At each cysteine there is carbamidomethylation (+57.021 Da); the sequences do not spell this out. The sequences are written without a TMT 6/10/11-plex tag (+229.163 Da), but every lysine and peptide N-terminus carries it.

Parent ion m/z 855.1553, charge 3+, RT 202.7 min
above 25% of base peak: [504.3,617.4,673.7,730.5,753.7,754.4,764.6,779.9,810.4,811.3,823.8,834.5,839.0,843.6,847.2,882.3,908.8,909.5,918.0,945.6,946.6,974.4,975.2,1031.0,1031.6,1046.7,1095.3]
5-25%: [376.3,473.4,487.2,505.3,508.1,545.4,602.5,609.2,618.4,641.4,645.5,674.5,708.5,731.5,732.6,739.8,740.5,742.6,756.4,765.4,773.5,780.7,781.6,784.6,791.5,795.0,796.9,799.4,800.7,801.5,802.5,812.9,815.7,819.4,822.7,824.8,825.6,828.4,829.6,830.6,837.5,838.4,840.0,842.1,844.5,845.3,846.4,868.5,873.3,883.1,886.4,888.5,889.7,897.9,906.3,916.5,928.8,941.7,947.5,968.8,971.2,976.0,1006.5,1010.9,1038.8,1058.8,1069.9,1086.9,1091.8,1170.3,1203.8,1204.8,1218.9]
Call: KQVAEMAECIGSALIQK [0.99]
Mods: only the fixed ones | Error: -1.6 ppm | Explained intensity: 32% | Bond coverage: 9 of 16 | Protein's organism: Rattus norvegicus | Order taken from the database: K1-E8
Marked peaks: 376.3 = y1, 504.3 = y2, 505.3 = y2 isotope, 617.4 = y3, 618.4 = y3 isotope, 673.7 = b8++, 730.5 = y4, 731.5 = y4 isotope, 753.7 = b9++, 801.5 = y5, 802.5 = y5 isotope, 810.4 = b10++, 882.3 = b12++, 888.5 = y6, 889.7 = y6 isotope, 945.6 = y7, 974.4 = b14++, 1031.0 = b15++, 1058.8 = y8

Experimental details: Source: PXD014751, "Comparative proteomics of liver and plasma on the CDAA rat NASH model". Sample organism: Rattus norvegicus. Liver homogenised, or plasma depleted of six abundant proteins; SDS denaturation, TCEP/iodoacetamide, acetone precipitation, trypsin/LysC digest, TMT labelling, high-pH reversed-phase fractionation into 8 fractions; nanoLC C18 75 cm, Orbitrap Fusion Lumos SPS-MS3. Recorded for this sample: strain: Han Wistar (RjHan:WI); time: 12 weeks on diet; diet: CDAA and CSAA animals mixed in one TMT plex. The proteins underwent trypsin digestion. The peptide ions were fragmented by CID; the mass spectrometer was Orbitrap Fusion Lumos. Fragment masses are of low resolution, good to about 0.5 m/z.